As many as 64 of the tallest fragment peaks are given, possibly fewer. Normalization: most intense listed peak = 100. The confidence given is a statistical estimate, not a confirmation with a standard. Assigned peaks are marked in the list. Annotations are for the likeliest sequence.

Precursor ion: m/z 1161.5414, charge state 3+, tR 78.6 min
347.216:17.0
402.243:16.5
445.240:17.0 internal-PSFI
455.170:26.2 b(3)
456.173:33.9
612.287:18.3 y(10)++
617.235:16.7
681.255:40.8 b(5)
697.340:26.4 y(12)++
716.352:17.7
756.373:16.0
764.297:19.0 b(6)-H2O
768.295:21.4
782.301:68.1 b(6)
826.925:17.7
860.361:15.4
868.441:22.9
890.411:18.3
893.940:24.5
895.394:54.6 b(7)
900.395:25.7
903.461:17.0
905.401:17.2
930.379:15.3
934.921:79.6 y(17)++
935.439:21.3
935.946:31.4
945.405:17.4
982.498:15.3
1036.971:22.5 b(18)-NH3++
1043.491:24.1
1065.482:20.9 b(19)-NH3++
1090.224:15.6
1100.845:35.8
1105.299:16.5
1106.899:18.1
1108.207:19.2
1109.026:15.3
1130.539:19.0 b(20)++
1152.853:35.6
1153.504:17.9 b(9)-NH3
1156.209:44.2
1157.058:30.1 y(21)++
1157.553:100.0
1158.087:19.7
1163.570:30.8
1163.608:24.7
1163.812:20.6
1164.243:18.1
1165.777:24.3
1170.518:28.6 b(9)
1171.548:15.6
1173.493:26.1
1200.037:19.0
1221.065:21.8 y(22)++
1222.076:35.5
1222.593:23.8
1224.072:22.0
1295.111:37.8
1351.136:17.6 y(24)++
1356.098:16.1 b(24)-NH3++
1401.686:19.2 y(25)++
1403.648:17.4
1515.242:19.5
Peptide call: FRC[+47.9847]PETLFQPSFIGMESAGIHETTYNSIMK (doubtful)
Precursor neutral mass: 3481.602 Da

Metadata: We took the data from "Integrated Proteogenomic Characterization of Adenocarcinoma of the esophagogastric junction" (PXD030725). The specimen is from Homo sapiens. Sample details: material: esophagogastric junction tissue. Protease: trypsin. What were the spectra measured on? autoflex.